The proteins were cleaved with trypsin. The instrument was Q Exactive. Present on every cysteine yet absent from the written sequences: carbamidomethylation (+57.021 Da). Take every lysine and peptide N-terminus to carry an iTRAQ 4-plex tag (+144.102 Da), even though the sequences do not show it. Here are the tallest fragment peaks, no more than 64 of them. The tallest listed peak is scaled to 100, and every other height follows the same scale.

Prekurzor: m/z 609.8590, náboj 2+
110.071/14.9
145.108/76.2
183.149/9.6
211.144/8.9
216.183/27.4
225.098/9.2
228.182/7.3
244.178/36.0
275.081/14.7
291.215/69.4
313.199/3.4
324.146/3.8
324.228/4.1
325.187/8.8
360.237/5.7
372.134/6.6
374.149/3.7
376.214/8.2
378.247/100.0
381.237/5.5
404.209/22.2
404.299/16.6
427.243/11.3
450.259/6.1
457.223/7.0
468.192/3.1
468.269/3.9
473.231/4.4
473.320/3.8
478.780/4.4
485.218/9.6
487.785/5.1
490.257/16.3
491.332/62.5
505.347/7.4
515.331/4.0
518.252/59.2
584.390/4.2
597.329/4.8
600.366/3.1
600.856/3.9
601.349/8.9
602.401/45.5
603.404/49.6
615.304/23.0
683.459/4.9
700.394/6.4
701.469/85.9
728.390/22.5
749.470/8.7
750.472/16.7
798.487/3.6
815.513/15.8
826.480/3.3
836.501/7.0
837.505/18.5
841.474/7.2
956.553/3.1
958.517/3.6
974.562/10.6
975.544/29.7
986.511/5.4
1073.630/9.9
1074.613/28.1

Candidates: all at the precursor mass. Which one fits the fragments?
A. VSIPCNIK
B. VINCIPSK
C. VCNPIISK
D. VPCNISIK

The peptide is VCNPIISK (C).

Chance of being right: 0.99
Annotated peaks: {"291.215": "y1 +K", "378.247": "y2 +S", "491.332": "y3 +I", "701.469": "y5 +PI", "815.513": "y6 +N", "975.544": "y7 +C", "244.178": "b1 +V", "404.209": "b2 +C", "518.252": "b3 +N", "615.304": "b4 +P", "728.390": "b5 +I", "841.474": "b6 +I", "360.237": "y2-H2O", "473.320": "y3-H2O", "683.459": "y5-H2O", "798.487": "y6-NH3", "958.517": "y7-NH3", "216.183": "a1", "376.214": "a2", "490.257": "a3", "700.394": "a5", "600.856": "prec-H2O++", "601.349": "prec-NH3++", "183.149": "int. PI-CO", "211.144": "int. PI", "275.081": "int. CN", "324.228": "int. PII", "325.187": "int. NPI", "372.134": "int. CNP", "485.218": "int. CNPI", "145.108": "whole tag"}